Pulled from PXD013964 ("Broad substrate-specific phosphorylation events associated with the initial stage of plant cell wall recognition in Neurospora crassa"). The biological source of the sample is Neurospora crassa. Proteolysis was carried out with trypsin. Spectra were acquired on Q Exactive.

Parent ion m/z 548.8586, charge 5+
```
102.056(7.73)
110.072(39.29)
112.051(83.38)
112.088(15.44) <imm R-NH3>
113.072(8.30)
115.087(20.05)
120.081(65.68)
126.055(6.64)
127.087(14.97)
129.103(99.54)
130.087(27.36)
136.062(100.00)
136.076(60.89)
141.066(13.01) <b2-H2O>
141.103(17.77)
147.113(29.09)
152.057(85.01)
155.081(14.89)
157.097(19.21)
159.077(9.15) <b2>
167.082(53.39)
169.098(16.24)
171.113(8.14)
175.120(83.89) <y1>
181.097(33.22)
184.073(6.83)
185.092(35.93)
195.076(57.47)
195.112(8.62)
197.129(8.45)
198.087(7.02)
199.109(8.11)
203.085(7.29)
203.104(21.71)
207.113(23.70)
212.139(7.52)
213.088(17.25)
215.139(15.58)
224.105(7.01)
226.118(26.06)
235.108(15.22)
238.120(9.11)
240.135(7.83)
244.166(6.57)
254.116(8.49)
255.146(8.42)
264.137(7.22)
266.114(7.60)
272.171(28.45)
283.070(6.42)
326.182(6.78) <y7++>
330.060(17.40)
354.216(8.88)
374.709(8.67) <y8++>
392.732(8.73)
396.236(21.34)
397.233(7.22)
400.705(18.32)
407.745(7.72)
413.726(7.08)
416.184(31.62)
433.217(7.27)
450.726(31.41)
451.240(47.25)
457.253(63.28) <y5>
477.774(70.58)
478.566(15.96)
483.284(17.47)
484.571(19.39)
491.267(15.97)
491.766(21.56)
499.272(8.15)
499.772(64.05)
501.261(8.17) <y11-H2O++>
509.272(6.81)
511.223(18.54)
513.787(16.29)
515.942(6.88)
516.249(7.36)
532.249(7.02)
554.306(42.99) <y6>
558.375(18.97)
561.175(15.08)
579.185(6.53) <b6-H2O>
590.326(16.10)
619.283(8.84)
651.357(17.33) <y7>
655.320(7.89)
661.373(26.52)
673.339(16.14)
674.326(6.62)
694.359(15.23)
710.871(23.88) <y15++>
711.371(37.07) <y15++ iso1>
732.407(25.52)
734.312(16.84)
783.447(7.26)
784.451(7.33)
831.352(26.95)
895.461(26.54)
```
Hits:
1. ASSPSS[Phospho]PPAGGSTGVSSARPSSPPPPGGAR 0.25
2. ASS[Phospho]PSSPPAGGSTGVSSARPSSPPPPGGAR 0.20
3. ASSPS[Phospho]SPPAGGSTGVSSARPSSPPPPGGAR 0.05
The doubt is over which residue is modified.
Observed mass: 2739.257 Da